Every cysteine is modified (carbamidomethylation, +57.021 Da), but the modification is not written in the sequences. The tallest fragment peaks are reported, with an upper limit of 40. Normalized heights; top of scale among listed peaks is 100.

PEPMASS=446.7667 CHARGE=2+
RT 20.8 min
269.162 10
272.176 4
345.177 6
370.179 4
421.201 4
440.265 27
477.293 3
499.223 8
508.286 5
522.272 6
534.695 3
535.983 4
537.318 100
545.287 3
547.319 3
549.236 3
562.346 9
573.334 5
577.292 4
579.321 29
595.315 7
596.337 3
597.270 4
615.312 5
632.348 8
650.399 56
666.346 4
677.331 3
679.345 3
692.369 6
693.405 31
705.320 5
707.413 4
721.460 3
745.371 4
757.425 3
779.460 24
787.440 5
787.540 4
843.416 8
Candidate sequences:
1. LELPPAPR	95%
Mods: none
Molecular formula: C41H69N11O11
Theoretical neutral mass: 891.5178 Da
Matched intensity: 46%
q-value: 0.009
Measured neutral mass: 891.519 Da
Order taken from the database: L1-E2, P5-A6, P7-R8
Fragment assignments:
- 537.318: y5
- 650.399: y6
- 440.265: y4
- 269.162: y5^2
- 272.176: y2

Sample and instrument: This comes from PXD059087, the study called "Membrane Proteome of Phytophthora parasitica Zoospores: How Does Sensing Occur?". organism=Phytophthora nicotianae. Experimental condition: material: zoospore flagella membrane fraction; time: zoospore stage; medium: V8 liquid medium, then 2% water agar for 7 days, zoospores released in water; extract: membrane-enriched (Mem-PER), SDS-PAGE gel band in-gel tryptic digest. Proteolysis: trypsin. For these measurements the instrument was timsTOF Pro.